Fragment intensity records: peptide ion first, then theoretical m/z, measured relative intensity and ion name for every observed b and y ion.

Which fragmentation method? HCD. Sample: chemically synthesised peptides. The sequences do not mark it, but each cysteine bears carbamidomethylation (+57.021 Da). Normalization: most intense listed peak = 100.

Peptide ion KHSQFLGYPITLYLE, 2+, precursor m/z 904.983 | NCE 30
1) 1548.821 3 <b_13>
2) 1385.758 22 <b_12>
3) 1272.674 12 <b_11>
4) 1171.626 29 <b_10>
5) 1068.561 2 <y_9>
6) 1058.542 3 <b_9>
7) 1011.540 4 <y_8>
8) 961.489 95 <b_8>
9) 848.476 22 <y_7>
10) 831.456 22 <b_14++>
11) 798.426 10 <b_7>
12) 774.914 85 <b_13++>
13) 741.404 23 <b_6>
14) 693.382 100 <b_12++>
15) 638.340 5 <y_5>
16) 636.840 90 <b_11++>
17) 586.317 22 <b_10++>
18) 537.292 4 <y_4>
19) 529.775 24 <b_9++>
20) 481.252 16 <b_4>
21) 481.248 16 <b_8++>
22) 424.208 20 <y_3>
23) 353.193 2 <b_3>
24) 266.161 7 <b_2>
25) 261.145 52 <y_2>
26) 148.060 13 <y_1>

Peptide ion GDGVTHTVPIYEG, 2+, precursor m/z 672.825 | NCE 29
1) 1172.595 1 <y_11>
2) 1140.568 39 <b_11>
3) 1016.505 2 <y_9>
4) 977.505 100 <b_10>
5) 915.457 1 <y_8>
6) 864.421 10 <b_9>
7) 767.368 97 <b_8>
8) 677.350 1 <y_6>
9) 668.300 27 <b_7>
10) 635.309 4 <b_12++>
11) 578.282 40 <y_5>
12) 570.788 12 <b_11++>
13) 567.252 11 <b_6>
14) 489.256 10 <b_10++>
15) 481.229 1 <y_4>
16) 432.714 31 <b_9++>
17) 430.193 1 <b_5>
18) 384.188 1 <b_8++>
19) 368.145 55 <y_3>
20) 329.146 1 <b_4>
21) 230.077 3 <b_3>
22) 205.082 34 <y_2>
23) 173.056 2 <b_2>

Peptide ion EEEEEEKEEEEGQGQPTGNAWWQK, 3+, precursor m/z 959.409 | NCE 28
1) 1419.528 5 <b_11>
2) 1290.486 5 <b_10>
3) 1161.443 7 <b_9>
4) 1087.532 100 <y_9>
5) 1032.400 5 <b_8>
6) 990.479 7 <y_8>
7) 889.432 11 <y_7>
8) 831.318 8 <b_14++>
9) 802.808 5 <b_13++>
10) 775.263 5 <b_6>
11) 718.367 5 <y_5>
12) 647.330 10 <y_4>
13) 646.220 4 <b_5>
14) 544.270 40 <y_9++>
15) 517.178 4 <b_4>
16) 461.251 10 <y_3>
17) 388.135 8 <b_3>
18) 275.171 5 <y_2>
19) 259.092 16 <b_2>
20) 147.113 6 <y_1>

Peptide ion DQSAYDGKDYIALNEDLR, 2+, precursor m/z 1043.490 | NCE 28
1) 1755.855 4 <y_15>
2) 1684.818 19 <y_14>
3) 1521.754 30 <y_13>
4) 1440.664 4 <b_13>
5) 1406.727 49 <y_12>
6) 1349.706 11 <y_11>
7) 1327.580 6 <b_12>
8) 1256.543 17 <b_11>
9) 1221.611 63 <y_10>
10) 1143.459 15 <b_10>
11) 1106.584 50 <y_9>
12) 985.976 66 <y_17++>
13) 980.396 27 <b_9>
14) 943.521 30 <y_8>
15) 921.947 58 <y_16++>
16) 878.431 25 <y_15++>
17) 865.369 4 <b_8>
18) 842.912 29 <y_14++>
19) 830.437 83 <y_7>
20) 761.381 14 <y_13++>
21) 759.400 31 <y_6>
22) 737.274 5 <b_7>
23) 703.867 14 <y_12++>
24) 680.252 14 <b_6>
25) 646.315 37 <y_5>
26) 565.225 9 <b_5>
27) 532.273 8 <y_4>
28) 403.230 12 <y_3>
29) 402.162 19 <b_4>
30) 331.125 22 <b_3>
31) 288.203 100 <y_2>
32) 244.093 35 <b_2>
33) 175.119 16 <y_1>

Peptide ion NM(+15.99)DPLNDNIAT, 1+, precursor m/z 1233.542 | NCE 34
1) 1043.446 6 <b_9>
2) 930.362 11 <b_8>
3) 857.436 9 <y_8>
4) 816.319 15 <b_7>
5) 701.292 14 <b_6>
6) 587.249 30 <b_5>
7) 474.165 21 <b_4>
8) 377.113 100 <b_3>
9) 262.086 62 <b_2>

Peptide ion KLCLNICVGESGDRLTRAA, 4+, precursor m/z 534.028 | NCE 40
1) 902.459 5 <b_7>
2) 742.428 14 <b_6>
3) 696.338 38 <y_13++>
4) 629.344 19 <b_5>
5) 616.323 69 <y_12++>
6) 594.299 4 <b_10++>
7) 566.789 100 <y_11++>
8) 538.278 9 <y_10++>
9) 515.301 11 <b_4>
10) 473.757 22 <y_9++>
11) 430.241 5 <y_8++>
12) 418.241 6 <y_4>
13) 402.217 8 <b_3>
14) 344.217 21 <y_6++>
15) 317.193 3 <y_3>
16) 315.176 3 <b_5++>
17) 242.186 6 <b_2>
18) 161.092 8 <y_2>